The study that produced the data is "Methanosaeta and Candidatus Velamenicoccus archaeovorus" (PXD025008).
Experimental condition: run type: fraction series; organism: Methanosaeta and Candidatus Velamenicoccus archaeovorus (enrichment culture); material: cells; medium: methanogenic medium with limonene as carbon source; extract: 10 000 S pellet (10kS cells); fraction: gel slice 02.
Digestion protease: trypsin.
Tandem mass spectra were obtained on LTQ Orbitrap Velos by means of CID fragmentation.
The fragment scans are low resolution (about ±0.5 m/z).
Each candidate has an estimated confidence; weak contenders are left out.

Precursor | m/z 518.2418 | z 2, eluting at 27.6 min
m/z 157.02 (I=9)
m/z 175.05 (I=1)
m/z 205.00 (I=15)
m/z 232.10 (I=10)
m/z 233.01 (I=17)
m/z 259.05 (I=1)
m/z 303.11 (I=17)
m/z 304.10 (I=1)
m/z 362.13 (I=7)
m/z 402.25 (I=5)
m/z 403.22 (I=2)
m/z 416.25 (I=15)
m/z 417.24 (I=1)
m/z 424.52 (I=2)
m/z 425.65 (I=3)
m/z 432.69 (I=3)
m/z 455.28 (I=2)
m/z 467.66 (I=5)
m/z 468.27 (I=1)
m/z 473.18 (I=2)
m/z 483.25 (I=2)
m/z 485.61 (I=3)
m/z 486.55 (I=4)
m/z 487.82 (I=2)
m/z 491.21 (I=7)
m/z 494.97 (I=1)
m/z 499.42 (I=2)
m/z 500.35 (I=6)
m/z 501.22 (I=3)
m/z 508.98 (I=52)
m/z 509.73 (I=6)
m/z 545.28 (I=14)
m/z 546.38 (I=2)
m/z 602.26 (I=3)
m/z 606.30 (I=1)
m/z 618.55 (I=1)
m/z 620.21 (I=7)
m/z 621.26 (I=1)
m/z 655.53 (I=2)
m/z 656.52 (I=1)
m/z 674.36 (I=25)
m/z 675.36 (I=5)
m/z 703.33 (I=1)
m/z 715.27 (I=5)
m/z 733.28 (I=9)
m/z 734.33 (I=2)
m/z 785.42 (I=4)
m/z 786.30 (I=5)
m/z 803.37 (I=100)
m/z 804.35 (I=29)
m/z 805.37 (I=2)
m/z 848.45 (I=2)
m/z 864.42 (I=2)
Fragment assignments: y1-H2O at 157.02, a2 at 205.00, y2 at 232.10, b2 at 233.01, y3 at 303.11, b3 at 362.13, y7 2+ at 402.25, y4 at 416.25, y4 iso1 at 417.24, y8 2+ at 467.66, b4 at 491.21, prec-H2O 2+ at 508.98, y5 at 545.28, y5 iso1 at 546.38, b5-H2O at 602.26, b5 at 620.21, b5 iso1 at 621.26, y6 at 674.36, y6 iso1 at 675.36, b6-H2O at 715.27, b6 at 733.28, b6 iso1 at 734.33, y7-H2O at 785.42, y7 at 803.37, b7 at 804.35, b7 iso1 at 805.37
Peptide candidates: {"TMEEEIAGR": 0.99}
Monoisotopic mass: 1034.4703 Da | Error: -1.2 ppm | Cleavages seen: 7 of 8 | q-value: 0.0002 | Neutral mass: 1034.469 Da | Residues whose order the peaks leave open: G8-R9